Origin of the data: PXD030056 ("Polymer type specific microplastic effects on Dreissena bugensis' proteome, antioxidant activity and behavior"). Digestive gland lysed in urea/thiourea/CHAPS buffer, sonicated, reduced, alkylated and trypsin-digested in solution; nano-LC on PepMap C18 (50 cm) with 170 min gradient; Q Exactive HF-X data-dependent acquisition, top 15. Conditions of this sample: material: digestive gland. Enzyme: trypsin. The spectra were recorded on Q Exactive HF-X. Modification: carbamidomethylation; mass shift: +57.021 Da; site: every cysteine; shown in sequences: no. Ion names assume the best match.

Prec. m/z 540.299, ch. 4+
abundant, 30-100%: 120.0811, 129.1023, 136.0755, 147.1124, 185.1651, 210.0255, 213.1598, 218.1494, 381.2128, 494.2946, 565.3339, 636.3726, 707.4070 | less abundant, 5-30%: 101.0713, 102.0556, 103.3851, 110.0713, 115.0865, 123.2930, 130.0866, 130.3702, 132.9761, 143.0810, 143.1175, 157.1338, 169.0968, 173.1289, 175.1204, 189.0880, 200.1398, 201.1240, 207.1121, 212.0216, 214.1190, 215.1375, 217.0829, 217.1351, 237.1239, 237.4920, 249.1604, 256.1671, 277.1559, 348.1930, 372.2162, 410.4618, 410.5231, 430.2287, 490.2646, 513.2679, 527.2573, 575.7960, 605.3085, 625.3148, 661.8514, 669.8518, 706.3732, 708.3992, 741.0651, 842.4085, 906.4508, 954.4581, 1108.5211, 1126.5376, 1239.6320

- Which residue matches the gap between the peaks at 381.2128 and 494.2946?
  The gap equals 113.0818 and corresponds to leucine or isoleucine (L/I), which has a residue mass of 113.0841.

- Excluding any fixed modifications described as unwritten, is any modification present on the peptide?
  No reportable modification.

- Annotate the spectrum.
  147.1124 y1+ | 218.1494 y2+ | 381.2128 y3+ | 494.2946 y4+ | 565.3339 y5+ | 636.3726 y6+ | 707.4070 y7+ | 213.1598 b2+ | 527.2573 b9++ | 669.8518 b12++ | 129.1023 y1-H2O+ | 130.0866 y1-NH3+ | 200.1398 y2-H2O+ | 201.1240 y2-NH3+ | 185.1651 a2+ | 115.0865 internal AA-CO | 143.0810 internal AA | 189.0880 internal SE-CO | 214.1190 internal AAA | 215.1375 internal LT | 217.0829 internal SE | 249.1604 internal LY-CO | 256.1671 internal ALA | 277.1559 internal LY | 348.1930 internal ALY | 102.0556 immonium E | 110.0713 immonium H | 136.0755 immonium Y

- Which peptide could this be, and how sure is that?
  VLSETEKHELTALAAALYAK
ID confidence: 0.99
Other contenders: none found